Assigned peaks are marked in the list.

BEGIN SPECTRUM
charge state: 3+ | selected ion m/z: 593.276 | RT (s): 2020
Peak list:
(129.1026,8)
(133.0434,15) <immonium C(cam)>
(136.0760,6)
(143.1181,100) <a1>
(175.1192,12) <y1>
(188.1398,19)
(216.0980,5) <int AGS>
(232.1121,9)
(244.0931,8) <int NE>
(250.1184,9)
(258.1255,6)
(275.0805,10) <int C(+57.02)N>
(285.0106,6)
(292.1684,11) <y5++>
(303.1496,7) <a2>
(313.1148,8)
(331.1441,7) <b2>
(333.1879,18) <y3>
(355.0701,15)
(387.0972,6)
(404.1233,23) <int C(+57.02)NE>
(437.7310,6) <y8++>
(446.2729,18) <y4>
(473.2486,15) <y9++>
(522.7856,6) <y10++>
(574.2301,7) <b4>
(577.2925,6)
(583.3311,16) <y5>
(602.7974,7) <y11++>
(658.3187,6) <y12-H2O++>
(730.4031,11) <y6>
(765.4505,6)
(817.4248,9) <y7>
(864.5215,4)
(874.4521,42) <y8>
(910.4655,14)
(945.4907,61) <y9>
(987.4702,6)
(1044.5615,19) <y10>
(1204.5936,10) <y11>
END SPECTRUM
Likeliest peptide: (+57.02)-LC(+57.02)NEC(+57.02)VAGSFHLSAR
Confidence: 0.85
Could also be: none close
Modifications: carbamidomethylation on the N-terminus, carbamidomethylation on C2 and carbamidomethylation on C5; Formula: C73H116N24O24S2; Bonds covered: 11 of 14

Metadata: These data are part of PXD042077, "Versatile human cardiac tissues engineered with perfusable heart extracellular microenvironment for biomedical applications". Origin (species): Sus scrofa domesticus. Porcine hearts decellularized and processed to ECM hydrogel; bottom-up proteomics digestion; LC-MS/MS on Q Exactive HF. Sample conditions: material: decellularized heart extracellular matrix hydrogel. The digestion used trypsin. Spectra were recorded on Q Exactive HF using HCD fragmentation.